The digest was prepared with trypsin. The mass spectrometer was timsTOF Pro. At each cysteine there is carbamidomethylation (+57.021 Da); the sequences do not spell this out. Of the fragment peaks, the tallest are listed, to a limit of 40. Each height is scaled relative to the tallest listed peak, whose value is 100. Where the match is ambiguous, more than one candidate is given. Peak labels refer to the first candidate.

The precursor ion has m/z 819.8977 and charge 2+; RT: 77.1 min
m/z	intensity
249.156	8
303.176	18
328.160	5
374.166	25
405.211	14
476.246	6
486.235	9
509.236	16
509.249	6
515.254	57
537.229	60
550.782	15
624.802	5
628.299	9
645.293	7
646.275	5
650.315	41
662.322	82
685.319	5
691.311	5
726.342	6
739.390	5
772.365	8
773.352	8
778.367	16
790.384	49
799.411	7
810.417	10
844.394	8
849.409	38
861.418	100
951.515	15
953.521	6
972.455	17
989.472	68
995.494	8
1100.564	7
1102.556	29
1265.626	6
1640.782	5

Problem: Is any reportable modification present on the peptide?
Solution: Yes, the peptide is modified: cyclisation to pyroglutamate on the N-terminus.

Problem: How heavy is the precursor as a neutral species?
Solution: 1637.781 Da [(m/z − 1.00728) × 2].

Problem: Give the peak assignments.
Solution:
- y2, 303.176
- internal QAQ, 328.160
- b3, 374.166
- internal YLQ, 405.211
- internal YLQA, 476.246
- y8-H2O^2, 486.235
- a4, 509.236
- y4, 515.254
- b4, 537.229
- y10-NH3^2, 624.802
- y5-NH3, 645.293
- b5, 650.315
- y5, 662.322
- y6-H2O, 772.365
- y6-NH3, 773.352
- b6, 778.367
- y6, 790.384
- y7-NH3, 844.394
- b7, 849.409
- y7, 861.418
- y8-NH3, 972.455
- y8, 989.472
- y9, 1102.556
- y10, 1265.626

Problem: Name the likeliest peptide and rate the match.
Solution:
  (pyro)-QYVYLQAQFPDQR 0.99

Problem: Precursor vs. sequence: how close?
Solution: Compared with the calculated m/z (819.8992), the error amounts to -1.8 ppm.

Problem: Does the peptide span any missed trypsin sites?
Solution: None present.

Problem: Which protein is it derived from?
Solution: NTR domain-containing protein (LOC116065087, A0A8D0A7E9, Sander lucioperca), residues 105 to 117.